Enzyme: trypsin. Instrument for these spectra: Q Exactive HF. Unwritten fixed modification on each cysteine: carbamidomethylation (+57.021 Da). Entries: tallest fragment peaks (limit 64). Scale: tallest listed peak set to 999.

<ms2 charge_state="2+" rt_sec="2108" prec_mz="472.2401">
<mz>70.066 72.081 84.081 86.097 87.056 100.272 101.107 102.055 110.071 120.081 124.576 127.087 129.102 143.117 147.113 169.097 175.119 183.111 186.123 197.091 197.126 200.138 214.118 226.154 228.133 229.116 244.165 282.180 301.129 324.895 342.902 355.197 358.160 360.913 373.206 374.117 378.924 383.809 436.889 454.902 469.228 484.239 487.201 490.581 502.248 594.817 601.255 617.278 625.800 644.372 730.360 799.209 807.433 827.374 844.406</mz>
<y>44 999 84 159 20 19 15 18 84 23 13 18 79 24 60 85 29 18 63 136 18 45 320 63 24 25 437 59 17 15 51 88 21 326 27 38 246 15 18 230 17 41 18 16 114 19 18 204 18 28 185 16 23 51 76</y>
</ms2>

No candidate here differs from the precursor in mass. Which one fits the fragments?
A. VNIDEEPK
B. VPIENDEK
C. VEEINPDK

A, VNIDEEPK.

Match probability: 0.99
Assigned peaks: imm(P) at 70.066, imm(V) at 72.081, imm(K-NH3) at 84.081, imm(L/I) at 86.097, imm(N) at 87.056, imm(K) at 101.107, imm(E) at 102.055, y1-H2O at 129.102, y1 at 147.113, a2 at 186.123, b2-NH3 at 197.091, int(NI-CO) at 200.138, b2 at 214.118, y2-H2O at 226.154, int(NI) at 228.133, int(ID) at 229.116, y2 at 244.165, y3-H2O at 355.197, int(IDE) at 358.160, y3 at 373.206, int(DEE) at 374.117, y4-H2O at 484.239, int(IDEE) at 487.201, y4 at 502.248, y5 at 617.278, y6 at 730.360, y7-NH3 at 827.374, y7 at 844.406